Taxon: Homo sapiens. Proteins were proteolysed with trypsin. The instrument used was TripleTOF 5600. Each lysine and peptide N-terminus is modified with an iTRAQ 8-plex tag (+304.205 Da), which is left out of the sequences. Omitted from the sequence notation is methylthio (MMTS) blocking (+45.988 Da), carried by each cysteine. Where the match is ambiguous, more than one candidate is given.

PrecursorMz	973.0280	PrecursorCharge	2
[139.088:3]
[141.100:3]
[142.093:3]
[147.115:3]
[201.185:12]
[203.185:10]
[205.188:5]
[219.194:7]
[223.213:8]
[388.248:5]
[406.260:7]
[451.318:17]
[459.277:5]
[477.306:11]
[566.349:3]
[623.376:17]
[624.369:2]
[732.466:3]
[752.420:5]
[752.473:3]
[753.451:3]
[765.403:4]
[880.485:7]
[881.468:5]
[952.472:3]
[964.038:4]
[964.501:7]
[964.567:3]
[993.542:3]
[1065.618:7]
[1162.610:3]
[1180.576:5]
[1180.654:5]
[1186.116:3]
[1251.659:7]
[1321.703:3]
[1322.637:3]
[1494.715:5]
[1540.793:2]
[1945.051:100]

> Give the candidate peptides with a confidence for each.
1. TAFQEALDAAGDK	secure

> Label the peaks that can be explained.
406.260,b1
451.318,y1
477.306,b2
566.349,y2
623.376,y3
624.369,b3
752.420,b4
880.485,y6
881.468,b5
964.038,precursor-H2O(2+)
964.501,precursor-NH3(2+)
993.542,y7
1162.610,b8-H2O
1251.659,b9
1321.703,y10
1494.715,b12
1945.051,precursor